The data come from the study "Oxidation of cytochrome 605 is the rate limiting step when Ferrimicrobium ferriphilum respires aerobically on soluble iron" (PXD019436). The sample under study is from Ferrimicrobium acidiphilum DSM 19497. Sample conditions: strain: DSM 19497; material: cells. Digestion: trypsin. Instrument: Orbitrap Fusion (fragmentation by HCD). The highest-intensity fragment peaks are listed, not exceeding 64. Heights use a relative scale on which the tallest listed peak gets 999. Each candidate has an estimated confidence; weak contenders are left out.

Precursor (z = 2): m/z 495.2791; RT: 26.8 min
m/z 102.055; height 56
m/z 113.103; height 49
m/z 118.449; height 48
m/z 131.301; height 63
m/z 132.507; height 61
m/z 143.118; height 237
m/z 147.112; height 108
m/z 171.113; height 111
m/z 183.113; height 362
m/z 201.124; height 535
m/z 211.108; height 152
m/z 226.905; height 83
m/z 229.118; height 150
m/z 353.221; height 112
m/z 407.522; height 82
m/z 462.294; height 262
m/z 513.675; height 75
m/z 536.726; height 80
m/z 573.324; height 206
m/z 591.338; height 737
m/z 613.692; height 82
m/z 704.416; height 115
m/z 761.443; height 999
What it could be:
  EVGLETTLK: firm
Precursor error: -0.4 ppm
Cleavages seen: 5 of 8
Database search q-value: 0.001
Protein match: Depupylase (dop, A0A0D8FXJ8)
Position in protein: 210-218
Taxon: Ferrimicrobium acidiphilum
Observed mass: 988.544 Da
Peptide ends: one end was not made by the enzyme
Residues whose order the peaks leave open: E1-V2, T6-L8
Interpreted peaks: a(1) = 102.06, internal-GL-CO = 143.12, y(1) = 147.11, internal-GL = 171.11, a(2) = 201.12, b(2)-H2O = 211.11, b(2) = 229.12, y(4) = 462.29, y(5)-H2O = 573.32, y(5) = 591.34, y(6) = 704.42, y(7) = 761.44